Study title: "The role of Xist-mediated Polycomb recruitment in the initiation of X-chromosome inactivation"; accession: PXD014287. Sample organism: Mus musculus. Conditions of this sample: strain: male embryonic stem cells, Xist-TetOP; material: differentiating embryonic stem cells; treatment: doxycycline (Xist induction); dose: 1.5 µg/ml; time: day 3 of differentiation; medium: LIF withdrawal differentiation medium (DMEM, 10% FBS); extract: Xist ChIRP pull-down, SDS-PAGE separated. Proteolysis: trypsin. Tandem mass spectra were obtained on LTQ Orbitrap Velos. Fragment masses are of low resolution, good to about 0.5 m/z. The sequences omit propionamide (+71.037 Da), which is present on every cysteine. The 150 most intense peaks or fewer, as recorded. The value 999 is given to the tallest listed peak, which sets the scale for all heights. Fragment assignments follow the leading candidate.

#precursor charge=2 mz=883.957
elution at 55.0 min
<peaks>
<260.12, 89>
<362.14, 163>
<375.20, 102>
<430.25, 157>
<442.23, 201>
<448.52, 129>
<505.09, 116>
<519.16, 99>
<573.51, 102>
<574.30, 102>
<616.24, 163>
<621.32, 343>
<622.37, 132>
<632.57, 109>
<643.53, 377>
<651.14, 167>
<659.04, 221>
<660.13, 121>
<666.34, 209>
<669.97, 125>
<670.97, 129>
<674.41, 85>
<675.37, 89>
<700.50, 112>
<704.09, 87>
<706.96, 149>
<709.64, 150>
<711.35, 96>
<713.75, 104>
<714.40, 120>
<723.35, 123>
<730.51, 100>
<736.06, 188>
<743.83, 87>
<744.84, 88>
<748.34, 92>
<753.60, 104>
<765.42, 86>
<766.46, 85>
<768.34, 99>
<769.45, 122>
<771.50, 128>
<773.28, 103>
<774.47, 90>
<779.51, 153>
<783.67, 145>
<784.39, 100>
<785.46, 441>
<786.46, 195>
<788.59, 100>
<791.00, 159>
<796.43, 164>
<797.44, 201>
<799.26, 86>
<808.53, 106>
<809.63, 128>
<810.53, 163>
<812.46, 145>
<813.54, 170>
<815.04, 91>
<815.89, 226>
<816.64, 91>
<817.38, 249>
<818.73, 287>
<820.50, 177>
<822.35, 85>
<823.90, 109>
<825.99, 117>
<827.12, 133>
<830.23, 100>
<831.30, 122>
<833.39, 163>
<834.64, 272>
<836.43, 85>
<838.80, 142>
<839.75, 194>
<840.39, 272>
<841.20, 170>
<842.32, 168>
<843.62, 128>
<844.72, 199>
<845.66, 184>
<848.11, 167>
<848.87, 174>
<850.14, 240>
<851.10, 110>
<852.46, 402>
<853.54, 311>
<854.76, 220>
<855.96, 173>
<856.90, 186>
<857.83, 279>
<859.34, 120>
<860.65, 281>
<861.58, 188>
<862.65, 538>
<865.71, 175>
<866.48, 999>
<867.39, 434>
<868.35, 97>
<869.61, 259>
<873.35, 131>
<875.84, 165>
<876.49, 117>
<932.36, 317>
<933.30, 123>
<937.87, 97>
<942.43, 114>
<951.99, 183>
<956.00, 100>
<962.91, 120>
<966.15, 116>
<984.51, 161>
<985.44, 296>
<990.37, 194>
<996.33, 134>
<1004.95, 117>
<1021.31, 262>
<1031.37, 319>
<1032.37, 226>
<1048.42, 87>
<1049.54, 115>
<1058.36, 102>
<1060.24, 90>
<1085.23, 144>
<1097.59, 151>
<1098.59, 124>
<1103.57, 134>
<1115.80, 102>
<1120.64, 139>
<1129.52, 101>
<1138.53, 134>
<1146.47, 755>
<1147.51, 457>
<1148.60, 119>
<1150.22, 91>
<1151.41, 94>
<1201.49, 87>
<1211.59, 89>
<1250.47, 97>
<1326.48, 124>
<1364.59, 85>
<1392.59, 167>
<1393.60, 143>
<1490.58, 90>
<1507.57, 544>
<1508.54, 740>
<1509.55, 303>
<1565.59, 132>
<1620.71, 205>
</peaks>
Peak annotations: y2 at 260.12; y3 at 375.20; b4 at 430.25; y5 at 621.32; y5 iso1 at 622.37; b7 at 643.53; b8 at 714.40; b9 at 785.46; b9 iso1 at 786.46; b10 at 932.36; b10 iso1 at 933.30; b11 at 1031.37; b11 iso1 at 1032.37; b12 at 1146.47; b12 iso1 at 1147.51; b14 at 1392.59; b14 iso1 at 1393.60; b15-NH3 at 1490.58; b15 at 1507.57; b16 at 1620.71
Assignment: RGSEGGVAAFVDFVDIK
Reliability: 99%
Lower-ranked matches: none
Calculated monoisotopic mass: 1765.8999 Da
Share of listed intensity explained: 20%
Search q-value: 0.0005
Protein match: Msx2-interacting protein (Spen, Q62504)
Neutral mass: 1765.899 Da